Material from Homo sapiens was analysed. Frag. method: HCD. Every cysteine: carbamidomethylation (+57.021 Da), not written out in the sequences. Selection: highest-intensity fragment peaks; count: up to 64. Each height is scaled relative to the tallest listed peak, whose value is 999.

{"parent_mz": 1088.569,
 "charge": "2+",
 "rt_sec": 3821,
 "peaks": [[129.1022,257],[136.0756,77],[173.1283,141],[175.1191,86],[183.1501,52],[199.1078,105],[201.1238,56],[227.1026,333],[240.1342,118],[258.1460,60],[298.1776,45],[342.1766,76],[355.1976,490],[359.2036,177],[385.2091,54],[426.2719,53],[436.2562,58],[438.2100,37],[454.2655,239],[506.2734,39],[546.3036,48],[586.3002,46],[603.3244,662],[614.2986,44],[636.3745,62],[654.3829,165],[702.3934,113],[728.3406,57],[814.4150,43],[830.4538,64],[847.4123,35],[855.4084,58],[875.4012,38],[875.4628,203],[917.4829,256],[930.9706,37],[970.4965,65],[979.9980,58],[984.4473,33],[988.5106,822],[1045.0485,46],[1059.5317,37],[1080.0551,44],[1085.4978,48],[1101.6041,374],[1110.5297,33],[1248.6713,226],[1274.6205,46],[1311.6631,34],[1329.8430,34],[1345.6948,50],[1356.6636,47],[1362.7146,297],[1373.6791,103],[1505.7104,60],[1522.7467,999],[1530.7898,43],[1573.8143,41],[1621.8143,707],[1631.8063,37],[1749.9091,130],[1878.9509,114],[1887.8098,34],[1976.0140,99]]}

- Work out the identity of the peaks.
  y1 at 175.1191, y3 at 359.2036, y4 at 506.2734, y5 at 603.3244, y6 at 702.3934, y7 at 830.4538, y8 at 917.4829, y10 at 1101.6041, y11 at 1248.6713, y12 at 1362.7146, y13 at 1522.7467, y14 at 1621.8143, y15 at 1749.9091, y15^2 at 875.4628, y16 at 1878.9509, y17 at 1976.0140, y18^2 at 1045.0485, b2 at 201.1238, b3 at 298.1776, b6 at 654.3829, b7 at 814.4150, b14 at 1573.8143, y3-NH3 at 342.1766, y5-NH3 at 586.3002, y12-NH3 at 1345.6948, y13-NH3 at 1505.7104, y16-H2O^2 at 930.9706, y17-NH3^2 at 979.9980, b6-H2O at 636.3745, a2 at 173.1283, prec-NH3^2 at 1080.0551, int(PE-CO) at 199.1078, int(PE) at 227.1026, int(EK-H2O) at 240.1342, int(EK) at 258.1460, int(PEK) at 355.1976, int(PEKV) at 454.2655, int(PEKVC) at 614.2986, int(PEKVCN) at 728.3406

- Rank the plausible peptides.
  {"SLPEKVCNFLASQVPFPSR": "99%"}

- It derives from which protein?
  3-hydroxyacyl-CoA dehydrogenase type-2 (HSD17B10, Q99714), residues 208 to 226.

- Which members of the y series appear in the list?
  y1, y3, y4, y5, y6, y7, y8, y10, y11, y12, y13, y14, y15, y16, y17 and y18.

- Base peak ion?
  Peak at m/z 1522.7467, assigned y13: the last 13 residues (CNFLASQVPFPSR), charge 1+.